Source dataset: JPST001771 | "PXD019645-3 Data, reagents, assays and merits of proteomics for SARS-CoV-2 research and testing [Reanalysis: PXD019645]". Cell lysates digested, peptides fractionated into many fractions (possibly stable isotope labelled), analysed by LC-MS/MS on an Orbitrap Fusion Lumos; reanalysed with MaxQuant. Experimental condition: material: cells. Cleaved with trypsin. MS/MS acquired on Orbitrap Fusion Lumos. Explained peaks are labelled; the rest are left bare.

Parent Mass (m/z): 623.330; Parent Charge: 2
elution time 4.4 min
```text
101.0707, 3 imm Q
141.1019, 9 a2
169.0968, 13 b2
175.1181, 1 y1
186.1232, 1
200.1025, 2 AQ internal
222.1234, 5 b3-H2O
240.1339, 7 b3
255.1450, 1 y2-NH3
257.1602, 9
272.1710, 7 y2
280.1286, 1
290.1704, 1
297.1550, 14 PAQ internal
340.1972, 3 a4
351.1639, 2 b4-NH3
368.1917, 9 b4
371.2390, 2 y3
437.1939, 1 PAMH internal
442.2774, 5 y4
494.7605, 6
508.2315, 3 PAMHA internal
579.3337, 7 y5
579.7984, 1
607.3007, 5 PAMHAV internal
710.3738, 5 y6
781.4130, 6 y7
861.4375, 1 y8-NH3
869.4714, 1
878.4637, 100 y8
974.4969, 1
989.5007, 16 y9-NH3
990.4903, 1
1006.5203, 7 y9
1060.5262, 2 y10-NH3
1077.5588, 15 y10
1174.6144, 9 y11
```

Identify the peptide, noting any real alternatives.
APAQPAMHAVPR
Reliability: 0.99

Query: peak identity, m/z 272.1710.
m/z 272.1710 corresponds to y2, i.e. the last 2 residues (PR), charge 1+.

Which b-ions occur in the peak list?
b2, b3 and b4.

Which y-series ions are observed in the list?
y1, y2, y3, y4, y5, y6, y7, y8, y9, y10 and y11.